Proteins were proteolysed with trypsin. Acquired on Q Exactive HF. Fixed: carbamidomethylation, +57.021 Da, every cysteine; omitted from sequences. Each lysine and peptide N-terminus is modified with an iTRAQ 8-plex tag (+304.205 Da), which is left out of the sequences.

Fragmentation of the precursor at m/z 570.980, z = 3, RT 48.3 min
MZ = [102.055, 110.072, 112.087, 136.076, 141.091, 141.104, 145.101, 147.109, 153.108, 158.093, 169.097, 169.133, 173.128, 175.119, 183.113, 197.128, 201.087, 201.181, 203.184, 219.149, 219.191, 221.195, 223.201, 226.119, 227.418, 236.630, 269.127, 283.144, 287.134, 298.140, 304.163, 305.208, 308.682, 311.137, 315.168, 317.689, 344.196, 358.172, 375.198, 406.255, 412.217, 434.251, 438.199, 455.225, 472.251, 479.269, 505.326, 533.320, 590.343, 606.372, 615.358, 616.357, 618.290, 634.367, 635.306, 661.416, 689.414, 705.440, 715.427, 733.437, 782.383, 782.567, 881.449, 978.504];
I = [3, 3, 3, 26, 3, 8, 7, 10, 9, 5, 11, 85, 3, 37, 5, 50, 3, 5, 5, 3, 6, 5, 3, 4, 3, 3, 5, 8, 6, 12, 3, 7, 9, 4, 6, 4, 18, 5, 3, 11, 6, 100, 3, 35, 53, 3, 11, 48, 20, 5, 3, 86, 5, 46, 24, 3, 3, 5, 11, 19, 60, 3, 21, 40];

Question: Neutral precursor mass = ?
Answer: Using (m/z − 1.00728) × 3, the mass is 1709.918 Da.

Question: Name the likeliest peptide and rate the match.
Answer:
1. EVTVPVFYPAER, 99%

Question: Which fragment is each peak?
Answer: y1 (175.119); y2 (304.163); y3 (375.198); y4 (472.251); y4^2+ (236.630); y5 (635.306); y6 (782.383); y7 (881.449); y8 (978.504); b1 (434.251); b2 (533.320); b3 (634.367); b4 (733.437); y1-17 (158.093); y2-17 (287.134); y3-17 (358.172); y4-17 (455.225); y5-17 (618.290); b3-18 (616.357); b4-18 (715.427); a1 (406.255); a2 (505.326); a3 (606.372); a4 (705.440); internal PA (169.097); internal VP-28 (169.133); internal VP (197.128); internal AE (201.087); internal FY-28 (283.144); internal PAE (298.140); internal FY (311.137); internal PVF (344.196); immonium E (102.055); immonium R-17 (112.087); immonium Y (136.076)

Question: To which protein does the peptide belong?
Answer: Cell surface glycoprotein MUC18 (MCAM, A0A452EHK0), residues 239 to 250; it is shared, with other genes numbering 3.

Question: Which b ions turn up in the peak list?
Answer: b1, b2, b3 and b4.